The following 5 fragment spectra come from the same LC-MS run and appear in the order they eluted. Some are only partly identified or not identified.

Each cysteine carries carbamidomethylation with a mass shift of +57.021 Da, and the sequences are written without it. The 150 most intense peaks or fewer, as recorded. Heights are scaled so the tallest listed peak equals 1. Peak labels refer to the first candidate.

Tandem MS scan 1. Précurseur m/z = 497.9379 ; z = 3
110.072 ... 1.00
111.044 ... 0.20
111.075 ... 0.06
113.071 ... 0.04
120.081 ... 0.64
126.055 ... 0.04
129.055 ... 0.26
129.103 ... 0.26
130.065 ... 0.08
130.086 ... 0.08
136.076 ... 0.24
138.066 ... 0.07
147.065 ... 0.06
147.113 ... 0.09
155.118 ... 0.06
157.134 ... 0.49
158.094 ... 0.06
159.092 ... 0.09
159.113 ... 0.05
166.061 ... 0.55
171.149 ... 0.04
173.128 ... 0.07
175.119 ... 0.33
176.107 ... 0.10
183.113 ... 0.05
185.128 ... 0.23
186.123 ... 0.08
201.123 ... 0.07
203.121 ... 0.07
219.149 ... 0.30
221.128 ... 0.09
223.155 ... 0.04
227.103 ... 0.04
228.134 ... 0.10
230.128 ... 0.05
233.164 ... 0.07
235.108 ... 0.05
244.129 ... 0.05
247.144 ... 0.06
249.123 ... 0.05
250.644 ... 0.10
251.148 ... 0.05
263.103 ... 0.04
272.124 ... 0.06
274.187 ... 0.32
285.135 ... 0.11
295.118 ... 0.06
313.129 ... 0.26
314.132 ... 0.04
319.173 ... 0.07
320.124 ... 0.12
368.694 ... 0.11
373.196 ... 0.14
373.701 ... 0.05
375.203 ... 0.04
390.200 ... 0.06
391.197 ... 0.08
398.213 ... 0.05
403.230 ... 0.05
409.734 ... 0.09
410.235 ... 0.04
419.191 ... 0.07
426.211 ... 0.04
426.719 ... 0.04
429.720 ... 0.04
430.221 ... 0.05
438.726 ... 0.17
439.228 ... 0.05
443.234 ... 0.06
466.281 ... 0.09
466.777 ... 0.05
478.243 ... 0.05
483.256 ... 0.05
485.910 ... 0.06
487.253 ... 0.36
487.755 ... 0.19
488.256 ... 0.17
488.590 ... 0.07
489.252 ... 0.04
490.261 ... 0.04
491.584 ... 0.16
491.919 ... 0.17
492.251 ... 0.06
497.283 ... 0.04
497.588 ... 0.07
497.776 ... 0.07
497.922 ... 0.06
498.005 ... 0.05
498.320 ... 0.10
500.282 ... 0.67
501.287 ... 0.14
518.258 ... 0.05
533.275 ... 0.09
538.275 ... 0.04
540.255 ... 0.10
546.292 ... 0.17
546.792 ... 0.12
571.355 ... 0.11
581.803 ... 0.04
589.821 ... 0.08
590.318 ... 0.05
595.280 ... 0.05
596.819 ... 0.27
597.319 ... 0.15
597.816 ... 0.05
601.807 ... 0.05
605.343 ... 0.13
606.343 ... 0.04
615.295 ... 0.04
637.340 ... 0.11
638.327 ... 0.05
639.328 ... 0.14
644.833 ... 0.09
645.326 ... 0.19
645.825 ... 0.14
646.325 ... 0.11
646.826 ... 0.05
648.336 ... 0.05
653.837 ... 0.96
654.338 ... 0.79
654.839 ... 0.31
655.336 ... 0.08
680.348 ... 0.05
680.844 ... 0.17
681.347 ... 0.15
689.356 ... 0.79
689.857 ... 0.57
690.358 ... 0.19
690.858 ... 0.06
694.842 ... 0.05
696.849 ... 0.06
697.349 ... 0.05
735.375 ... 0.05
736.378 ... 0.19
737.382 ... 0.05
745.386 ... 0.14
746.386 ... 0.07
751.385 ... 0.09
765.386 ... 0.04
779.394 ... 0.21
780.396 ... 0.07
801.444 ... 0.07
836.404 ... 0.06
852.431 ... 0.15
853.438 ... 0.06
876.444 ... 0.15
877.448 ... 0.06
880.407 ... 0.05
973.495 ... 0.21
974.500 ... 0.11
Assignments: none made
Likeliest peptide: unidentified

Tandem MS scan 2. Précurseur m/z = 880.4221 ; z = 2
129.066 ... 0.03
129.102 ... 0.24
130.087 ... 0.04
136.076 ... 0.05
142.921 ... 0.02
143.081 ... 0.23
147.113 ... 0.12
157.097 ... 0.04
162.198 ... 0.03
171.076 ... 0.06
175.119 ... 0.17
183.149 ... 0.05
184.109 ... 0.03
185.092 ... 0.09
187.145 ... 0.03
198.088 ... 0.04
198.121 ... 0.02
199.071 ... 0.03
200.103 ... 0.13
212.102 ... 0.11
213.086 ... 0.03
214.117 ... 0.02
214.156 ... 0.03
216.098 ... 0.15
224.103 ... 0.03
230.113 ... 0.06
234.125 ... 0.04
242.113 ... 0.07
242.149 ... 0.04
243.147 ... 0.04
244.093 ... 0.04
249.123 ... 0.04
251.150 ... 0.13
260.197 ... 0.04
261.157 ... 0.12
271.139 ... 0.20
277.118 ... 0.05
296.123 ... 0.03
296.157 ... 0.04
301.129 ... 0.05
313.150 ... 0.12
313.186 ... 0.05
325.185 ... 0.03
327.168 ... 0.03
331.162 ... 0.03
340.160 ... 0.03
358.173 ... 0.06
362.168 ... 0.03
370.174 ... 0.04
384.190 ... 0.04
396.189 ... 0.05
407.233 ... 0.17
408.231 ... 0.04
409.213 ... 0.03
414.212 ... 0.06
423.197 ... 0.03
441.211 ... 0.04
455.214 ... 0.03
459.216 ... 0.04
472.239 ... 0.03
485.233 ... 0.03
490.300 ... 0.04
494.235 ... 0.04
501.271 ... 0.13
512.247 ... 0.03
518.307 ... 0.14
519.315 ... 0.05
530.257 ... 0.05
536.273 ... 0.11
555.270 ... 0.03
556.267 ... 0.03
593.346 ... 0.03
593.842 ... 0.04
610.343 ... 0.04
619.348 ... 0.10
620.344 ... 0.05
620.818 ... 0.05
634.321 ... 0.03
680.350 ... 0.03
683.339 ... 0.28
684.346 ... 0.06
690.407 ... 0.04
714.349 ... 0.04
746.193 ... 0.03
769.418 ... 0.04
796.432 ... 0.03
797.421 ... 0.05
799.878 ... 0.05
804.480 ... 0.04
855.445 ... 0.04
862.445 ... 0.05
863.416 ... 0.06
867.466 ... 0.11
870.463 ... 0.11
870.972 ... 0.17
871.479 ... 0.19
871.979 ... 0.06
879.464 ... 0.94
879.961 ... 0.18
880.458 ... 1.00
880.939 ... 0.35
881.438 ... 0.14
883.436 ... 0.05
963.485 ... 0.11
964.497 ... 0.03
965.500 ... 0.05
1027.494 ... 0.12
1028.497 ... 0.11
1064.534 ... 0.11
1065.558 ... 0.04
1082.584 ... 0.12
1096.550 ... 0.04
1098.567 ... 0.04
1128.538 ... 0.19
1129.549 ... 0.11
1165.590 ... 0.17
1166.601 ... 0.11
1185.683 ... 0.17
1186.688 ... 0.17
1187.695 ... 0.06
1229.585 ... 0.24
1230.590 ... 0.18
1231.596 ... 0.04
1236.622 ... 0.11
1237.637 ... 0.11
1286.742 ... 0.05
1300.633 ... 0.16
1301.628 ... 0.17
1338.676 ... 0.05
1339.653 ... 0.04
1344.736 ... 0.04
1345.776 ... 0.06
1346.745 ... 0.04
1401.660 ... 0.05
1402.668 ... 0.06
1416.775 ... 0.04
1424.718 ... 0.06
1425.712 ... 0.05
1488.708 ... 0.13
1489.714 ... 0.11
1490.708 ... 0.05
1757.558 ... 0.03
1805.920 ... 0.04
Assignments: {"147.113": "y1", "260.197": "y2", "407.233": "y3", "536.273": "y4", "683.339": "y5", "796.432": "y6", "867.466": "y7", "1027.494": "y8", "1128.538": "y9", "1229.585": "y10", "1300.633": "y11", "1401.660": "y12", "1488.708": "y13", "143.081": "b2", "271.139": "b3", "358.173": "b4", "459.216": "b5", "530.257": "b6", "129.102": "y1-H2O", "130.087": "y1-NH3", "619.348": "y5-CH4SO", "556.267": "y9-NH3++", "1165.590": "y10-CH4SO", "1236.622": "y11-CH4SO", "799.878": "y14-H2O++", "340.160": "b4-H2O", "441.211": "b5-H2O", "512.247": "b6-H2O", "714.349": "b8-H2O", "243.147": "a3", "684.346": "y5 isotope", "1028.497": "y8 isotope", "1129.549": "y9 isotope", "1166.601": "y10-CH4SO isotope", "1230.590": "y10 isotope", "1231.596": "y10 2nd isotope", "1301.628": "y11 isotope", "1402.668": "y12 isotope", "1489.714": "y13 isotope", "1490.708": "y13 2nd isotope"}
Likeliest peptide: AAQSTATTCAIFEM(+15.99)LK isolated at M+1
How sure: near certain

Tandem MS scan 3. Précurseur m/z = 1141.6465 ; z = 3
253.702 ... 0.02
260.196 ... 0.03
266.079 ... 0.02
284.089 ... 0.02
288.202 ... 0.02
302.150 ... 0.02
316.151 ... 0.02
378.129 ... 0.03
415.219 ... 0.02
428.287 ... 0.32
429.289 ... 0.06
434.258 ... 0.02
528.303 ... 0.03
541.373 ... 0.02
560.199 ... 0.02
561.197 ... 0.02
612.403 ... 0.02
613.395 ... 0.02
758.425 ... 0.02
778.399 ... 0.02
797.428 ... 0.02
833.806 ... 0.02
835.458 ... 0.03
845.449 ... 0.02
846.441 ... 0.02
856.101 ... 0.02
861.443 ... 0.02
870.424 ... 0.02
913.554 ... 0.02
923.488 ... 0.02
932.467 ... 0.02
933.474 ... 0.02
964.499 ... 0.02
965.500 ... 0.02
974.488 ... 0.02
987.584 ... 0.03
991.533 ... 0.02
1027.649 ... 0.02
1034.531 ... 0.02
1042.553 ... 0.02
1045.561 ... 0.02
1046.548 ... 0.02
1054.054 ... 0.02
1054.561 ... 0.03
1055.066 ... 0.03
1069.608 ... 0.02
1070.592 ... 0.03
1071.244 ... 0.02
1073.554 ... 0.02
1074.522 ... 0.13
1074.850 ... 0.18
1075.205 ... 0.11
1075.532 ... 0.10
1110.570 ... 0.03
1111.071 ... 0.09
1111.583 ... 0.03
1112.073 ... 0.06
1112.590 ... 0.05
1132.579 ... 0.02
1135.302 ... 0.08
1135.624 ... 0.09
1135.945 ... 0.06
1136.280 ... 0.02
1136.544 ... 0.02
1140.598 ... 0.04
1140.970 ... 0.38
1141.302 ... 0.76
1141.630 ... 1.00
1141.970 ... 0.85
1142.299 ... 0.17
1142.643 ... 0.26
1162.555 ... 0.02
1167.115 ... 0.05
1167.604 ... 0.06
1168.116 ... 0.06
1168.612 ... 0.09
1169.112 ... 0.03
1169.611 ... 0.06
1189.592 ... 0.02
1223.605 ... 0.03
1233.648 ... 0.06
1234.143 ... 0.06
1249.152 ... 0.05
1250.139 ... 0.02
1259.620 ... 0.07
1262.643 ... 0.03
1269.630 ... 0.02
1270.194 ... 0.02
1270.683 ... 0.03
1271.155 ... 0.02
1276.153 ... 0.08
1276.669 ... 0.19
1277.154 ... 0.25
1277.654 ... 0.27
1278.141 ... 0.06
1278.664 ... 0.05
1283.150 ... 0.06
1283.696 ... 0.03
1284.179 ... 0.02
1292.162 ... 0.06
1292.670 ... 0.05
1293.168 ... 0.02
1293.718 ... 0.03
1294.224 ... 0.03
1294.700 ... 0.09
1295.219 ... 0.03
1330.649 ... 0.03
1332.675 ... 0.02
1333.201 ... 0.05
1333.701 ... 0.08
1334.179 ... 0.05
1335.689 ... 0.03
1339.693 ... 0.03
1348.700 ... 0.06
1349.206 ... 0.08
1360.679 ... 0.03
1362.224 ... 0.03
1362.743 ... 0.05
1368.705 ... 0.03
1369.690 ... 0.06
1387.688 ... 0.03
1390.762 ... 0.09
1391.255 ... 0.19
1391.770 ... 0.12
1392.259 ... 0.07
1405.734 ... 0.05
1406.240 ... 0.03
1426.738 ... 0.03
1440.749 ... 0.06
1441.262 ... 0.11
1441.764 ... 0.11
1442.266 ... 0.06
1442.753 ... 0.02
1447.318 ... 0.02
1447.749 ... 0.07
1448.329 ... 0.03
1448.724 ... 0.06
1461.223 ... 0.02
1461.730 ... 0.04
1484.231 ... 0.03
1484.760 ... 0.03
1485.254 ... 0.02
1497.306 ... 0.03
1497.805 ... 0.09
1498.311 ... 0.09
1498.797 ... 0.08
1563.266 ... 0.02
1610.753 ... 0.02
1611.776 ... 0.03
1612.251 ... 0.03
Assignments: {"260.196": "y2", "428.287": "y4", "541.373": "y5", "612.403": "y6", "1293.718": "y23++", "1362.224": "y24++", "1390.762": "y25++", "1447.318": "y26++", "415.219": "b4", "528.303": "b5", "835.458": "b8", "964.499": "b9", "1448.724": "b13", "1046.548": "b18++", "1110.570": "b20++", "1167.115": "b21++", "1292.162": "b23++", "1348.700": "b24++", "1440.749": "b26++", "1497.306": "b27++", "1189.592": "b11-NH3", "1283.150": "b23-H2O++", "1339.693": "b24-H2O++", "1135.302": "precursor-NH3+++", "1140.970": "precursor+++", "316.151": "internal LSD", "429.289": "y4 isotope", "965.500": "b9 isotope", "1111.071": "b20++ isotope", "1111.583": "b20++ 2nd isotope", "1141.302": "precursor+++ isotope", "1141.630": "precursor+++ 2nd isotope", "1141.970": "precursor+++ 3rd isotope", "1292.670": "b23++ isotope", "1293.168": "b23++ 2nd isotope", "1294.224": "y23++ isotope", "1349.206": "b24++ isotope", "1391.255": "y25++ isotope", "1441.262": "b26++ isotope", "1441.764": "b26++ 2nd isotope", "1442.266": "b26++ 3rd isotope", "1497.805": "b27++ isotope", "1498.311": "b27++ 2nd isotope"}
Likeliest peptide: VLSDLLGHENQEIRPYINGALYSLLALPAIK isolated at M+2
How sure: very likely

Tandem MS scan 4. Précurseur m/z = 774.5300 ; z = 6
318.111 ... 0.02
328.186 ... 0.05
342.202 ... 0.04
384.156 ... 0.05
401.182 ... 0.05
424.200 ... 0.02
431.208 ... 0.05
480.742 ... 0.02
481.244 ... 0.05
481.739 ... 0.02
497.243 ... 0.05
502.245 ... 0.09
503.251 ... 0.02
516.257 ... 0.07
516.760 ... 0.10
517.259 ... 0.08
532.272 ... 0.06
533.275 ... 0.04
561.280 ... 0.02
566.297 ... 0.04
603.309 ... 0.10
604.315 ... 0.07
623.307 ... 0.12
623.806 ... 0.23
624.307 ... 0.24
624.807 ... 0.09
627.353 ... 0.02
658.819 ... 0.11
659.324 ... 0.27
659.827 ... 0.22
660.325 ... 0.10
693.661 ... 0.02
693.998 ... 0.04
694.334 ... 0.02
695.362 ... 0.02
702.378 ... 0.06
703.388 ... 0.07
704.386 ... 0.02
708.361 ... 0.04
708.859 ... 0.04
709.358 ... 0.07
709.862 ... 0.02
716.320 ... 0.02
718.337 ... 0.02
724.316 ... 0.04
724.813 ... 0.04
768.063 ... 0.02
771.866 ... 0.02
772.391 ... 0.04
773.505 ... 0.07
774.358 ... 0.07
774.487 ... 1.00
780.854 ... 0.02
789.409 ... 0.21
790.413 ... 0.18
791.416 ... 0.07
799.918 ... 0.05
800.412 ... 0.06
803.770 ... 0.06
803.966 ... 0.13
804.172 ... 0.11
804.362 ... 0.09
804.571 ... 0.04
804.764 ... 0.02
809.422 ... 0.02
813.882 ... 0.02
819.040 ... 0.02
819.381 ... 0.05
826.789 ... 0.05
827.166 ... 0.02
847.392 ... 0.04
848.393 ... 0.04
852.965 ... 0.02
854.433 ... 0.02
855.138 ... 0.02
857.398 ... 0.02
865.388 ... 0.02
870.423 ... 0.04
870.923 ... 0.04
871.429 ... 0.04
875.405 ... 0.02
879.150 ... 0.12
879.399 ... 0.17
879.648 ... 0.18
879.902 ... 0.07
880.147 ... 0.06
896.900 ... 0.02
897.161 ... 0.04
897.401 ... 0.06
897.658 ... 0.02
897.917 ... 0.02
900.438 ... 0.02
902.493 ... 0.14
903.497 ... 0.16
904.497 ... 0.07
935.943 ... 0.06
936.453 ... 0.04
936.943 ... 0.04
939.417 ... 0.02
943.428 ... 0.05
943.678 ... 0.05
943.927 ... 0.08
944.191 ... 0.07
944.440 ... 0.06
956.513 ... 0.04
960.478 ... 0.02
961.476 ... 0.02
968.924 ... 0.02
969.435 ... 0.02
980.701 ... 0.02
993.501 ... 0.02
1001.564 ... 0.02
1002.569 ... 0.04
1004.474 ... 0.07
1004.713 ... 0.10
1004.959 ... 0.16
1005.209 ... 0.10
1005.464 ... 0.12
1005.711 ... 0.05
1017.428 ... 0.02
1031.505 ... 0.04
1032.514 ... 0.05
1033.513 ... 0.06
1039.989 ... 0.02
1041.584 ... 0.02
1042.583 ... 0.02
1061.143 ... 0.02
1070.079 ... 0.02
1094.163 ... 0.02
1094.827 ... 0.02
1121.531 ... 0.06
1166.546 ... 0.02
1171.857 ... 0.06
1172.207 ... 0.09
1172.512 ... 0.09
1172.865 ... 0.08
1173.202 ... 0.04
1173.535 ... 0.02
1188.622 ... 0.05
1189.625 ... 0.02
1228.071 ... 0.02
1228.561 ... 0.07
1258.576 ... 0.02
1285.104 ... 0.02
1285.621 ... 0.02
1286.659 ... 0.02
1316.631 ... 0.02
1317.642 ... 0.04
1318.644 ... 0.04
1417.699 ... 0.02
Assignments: {"865.388": "y7", "993.501": "y8", "497.243": "y8++", "1121.531": "y10", "561.280": "y10++", "813.882": "y14++", "870.423": "y15++", "935.943": "y16++", "624.307": "y16+++", "1004.474": "y17++", "1039.989": "y18++", "693.661": "y18+++", "1228.561": "y21++", "819.381": "y21+++", "1285.104": "y22++", "1061.143": "y27+++", "1094.163": "y28+++", "1172.207": "y30+++", "401.182": "b3", "627.353": "b5", "603.309": "y5-H2O", "847.392": "y7-H2O", "424.200": "y7-H2O++", "604.315": "y5-H2O isotope", "693.998": "y18+++ isotope", "694.334": "y18+++ 2nd isotope", "848.393": "y7-H2O isotope", "870.923": "y15++ isotope", "871.429": "y15++ 2nd isotope"}
Likeliest peptide: WVDLLPFWAPHVDDHNMIFN(+0.98)DAHMLMCTLGAKDEEMTLK
How sure: toss-up
Other possibilities: WVDLLPFWAPHVDDHNMIFNDAHMLMCTLGAKDEEMTLK isolated at M+1 (long shot); WVDLLPFWAPHVDDHN(+0.98)MIFNDAHMLMCTLGAKDEEMTLK (long shot)

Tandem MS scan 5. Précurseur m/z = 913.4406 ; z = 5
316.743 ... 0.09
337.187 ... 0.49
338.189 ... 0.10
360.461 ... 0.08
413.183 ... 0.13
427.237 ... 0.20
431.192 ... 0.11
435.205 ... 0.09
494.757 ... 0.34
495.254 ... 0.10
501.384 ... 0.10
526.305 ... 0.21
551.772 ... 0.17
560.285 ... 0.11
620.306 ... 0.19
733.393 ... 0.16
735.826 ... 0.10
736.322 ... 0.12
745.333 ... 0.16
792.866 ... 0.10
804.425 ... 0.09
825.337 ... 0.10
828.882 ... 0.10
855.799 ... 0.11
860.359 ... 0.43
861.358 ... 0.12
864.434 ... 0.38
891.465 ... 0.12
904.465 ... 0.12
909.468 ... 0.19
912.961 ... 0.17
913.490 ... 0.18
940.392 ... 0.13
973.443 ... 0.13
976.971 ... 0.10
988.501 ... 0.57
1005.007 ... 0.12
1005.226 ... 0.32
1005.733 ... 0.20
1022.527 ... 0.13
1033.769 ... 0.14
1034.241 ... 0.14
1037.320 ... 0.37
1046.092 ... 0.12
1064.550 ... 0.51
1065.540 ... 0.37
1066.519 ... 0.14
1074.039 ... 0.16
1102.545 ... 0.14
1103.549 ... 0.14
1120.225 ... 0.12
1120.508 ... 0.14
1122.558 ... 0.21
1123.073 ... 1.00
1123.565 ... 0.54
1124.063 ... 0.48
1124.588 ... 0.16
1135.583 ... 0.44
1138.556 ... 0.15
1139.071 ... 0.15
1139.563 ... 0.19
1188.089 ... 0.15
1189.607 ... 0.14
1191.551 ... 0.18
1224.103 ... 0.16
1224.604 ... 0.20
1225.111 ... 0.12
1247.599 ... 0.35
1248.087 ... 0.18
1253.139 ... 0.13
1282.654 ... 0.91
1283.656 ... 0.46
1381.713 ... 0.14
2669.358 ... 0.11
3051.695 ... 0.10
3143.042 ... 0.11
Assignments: {"804.425": "y7", "891.465": "y8", "988.501": "y9", "494.757": "y9++", "1102.545": "y10", "551.772": "y10++", "1022.527": "y18++", "1138.556": "y20++", "1188.089": "y21++", "431.192": "b4", "1191.551": "b30+++", "413.183": "b4-H2O", "495.254": "y9++ isotope", "1103.549": "y10 isotope"}
Likeliest peptide: EGLMLDSSEELYKWFTQQVMTNLHVVFTMNPSSEGLKDR isolated at M+3
How sure: long shot
Other possibilities: EGLMLDSSEELYKWFTQ(+0.98)QVMTNLHVVFTMNPSSEGLKDR isolated at M+2 (long shot); EGLMLDSSEELYKWFTQQ(+0.98)VMTNLHVVFTMNPSSEGLKDR isolated at M+2 (long shot)

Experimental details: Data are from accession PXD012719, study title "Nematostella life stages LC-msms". Taxonomy: Nematostella vectensis. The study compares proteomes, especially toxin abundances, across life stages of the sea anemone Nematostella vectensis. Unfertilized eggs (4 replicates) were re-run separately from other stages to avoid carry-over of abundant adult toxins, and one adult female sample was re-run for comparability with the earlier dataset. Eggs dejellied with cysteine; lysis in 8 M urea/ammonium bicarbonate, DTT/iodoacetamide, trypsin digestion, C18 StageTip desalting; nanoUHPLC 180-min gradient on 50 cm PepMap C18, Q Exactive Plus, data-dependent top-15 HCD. Proteins were subjected to digestion with trypsin. Fragmentation technique: HCD.